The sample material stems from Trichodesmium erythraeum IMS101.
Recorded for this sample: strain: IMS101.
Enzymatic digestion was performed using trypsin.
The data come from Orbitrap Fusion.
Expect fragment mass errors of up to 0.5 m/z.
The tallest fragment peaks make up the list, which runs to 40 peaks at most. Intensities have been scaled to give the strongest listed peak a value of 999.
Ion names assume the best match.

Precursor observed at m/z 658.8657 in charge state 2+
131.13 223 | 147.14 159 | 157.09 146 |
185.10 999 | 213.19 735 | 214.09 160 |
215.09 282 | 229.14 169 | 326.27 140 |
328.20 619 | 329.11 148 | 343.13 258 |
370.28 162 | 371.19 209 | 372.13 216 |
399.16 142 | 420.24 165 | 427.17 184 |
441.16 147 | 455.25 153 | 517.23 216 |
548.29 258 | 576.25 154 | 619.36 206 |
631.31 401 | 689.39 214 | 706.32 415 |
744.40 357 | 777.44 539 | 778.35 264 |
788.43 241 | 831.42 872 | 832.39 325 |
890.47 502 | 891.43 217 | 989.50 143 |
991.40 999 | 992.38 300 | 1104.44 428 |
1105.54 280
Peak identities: y1 at 147.14; a2 at 185.10; b2 at 213.19; b3 at 326.27; y3-H2O at 370.28; y3-NH3 at 371.19; y4 at 517.23; y5 at 631.31; y6 at 744.40; y7 at 831.42; y7 isotope at 832.39; y8 at 991.40; y8 isotope at 992.38; y9 at 1104.44; y9 isotope at 1105.54
Sequence: LVIC[+57.0215]SINEQIK [0.99]
Modifications: carbamidomethylation on C4; Molecular formula: C57H101N15O18S; Error: -0.1 ppm; Explained intensity: 52%; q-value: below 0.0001; Source protein: Anti-sigma factor antagonist (Tery_0920, Q117K6); Residues: 70-80; Species: Trichodesmium erythraeum